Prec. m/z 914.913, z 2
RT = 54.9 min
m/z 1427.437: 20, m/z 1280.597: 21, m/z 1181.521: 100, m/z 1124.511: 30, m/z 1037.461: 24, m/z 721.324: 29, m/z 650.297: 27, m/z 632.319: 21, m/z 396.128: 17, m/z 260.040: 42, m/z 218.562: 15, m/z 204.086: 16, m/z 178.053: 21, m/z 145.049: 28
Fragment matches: {"650.297": "y5", "721.324": "y6", "1124.511": "y11", "1181.521": "y12", "1280.597": "y13", "1037.461": "b12"}
Candidates:
1. TMSASAVGSSASAASQC(cam)QK (0.90)
Modifications: carbamidomethylation on C17
Molecular formula: C70H121N23O30S2
Bonds covered: 6 of 18
Precursor neutral mass: 1827.811 Da

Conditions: Sampled organism(s): Arabidopsis thaliana. Sample conditions: material: flowers, immunoprecipitated. Digested with trypsin. Acquired on Q Exactive.